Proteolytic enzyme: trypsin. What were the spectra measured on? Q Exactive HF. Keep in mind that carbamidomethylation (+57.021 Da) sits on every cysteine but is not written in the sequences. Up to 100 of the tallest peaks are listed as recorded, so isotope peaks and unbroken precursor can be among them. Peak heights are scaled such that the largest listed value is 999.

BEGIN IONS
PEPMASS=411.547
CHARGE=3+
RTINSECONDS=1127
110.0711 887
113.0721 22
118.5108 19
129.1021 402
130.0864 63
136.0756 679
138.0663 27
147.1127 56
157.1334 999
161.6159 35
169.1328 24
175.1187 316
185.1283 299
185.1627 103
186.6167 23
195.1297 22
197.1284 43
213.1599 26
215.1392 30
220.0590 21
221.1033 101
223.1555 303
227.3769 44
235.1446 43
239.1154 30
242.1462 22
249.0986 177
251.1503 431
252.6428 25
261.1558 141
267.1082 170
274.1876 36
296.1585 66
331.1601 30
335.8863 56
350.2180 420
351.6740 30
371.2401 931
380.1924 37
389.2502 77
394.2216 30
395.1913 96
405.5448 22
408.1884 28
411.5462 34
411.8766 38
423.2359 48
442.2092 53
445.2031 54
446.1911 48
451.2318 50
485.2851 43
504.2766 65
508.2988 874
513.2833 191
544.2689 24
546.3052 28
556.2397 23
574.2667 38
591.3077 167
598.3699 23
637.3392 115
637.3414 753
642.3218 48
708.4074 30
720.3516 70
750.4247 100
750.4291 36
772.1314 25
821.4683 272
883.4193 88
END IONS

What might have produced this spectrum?
HLVYESDKNK
P(correct): 99%

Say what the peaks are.
110.0711 (Imm-H), 129.1021 (y(1)-H2O), 130.0864 (y(1)-NH3), 136.0756 (Imm-Y), 147.1127 (y(1)), 186.6167 (y(3)-NH3^2+), 195.1297 (y(3)^2+), 223.1555 (a(2)), 251.1503 (b(2)), 252.6428 (y(4)^2+), 261.1558 (y(2)), 296.1585 (y(5)^2+), 331.1601 (int(SDK)), 350.2180 (b(3)), 351.6740 (y(6)-H2O^2+), 371.2401 (y(3)-H2O), 389.2502 (y(3)), 405.5448 (p-H2O^3+), 411.5462 (p^3+), 411.8766 (p^3+ isotope), 442.2092 (y(7)^2+), 445.2031 (int(SDKN)), 485.2851 (a(4)), 504.2766 (y(4)), 513.2833 (b(4)), 591.3077 (y(5)), 642.3218 (b(5)), 720.3516 (y(6)), 883.4193 (y(7))

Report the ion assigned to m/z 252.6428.
At m/z 252.6428: y(4)^2+, corresponding to the last 4 residues (DKNK), charge 2+.

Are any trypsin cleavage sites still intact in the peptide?
The enzyme failed to cut after K8, giving a count of 1.

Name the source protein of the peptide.
Reticulocalbin-1 (RCN1, Q15293), residues 287 to 296.

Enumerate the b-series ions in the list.
b2, b3, b4 and b5.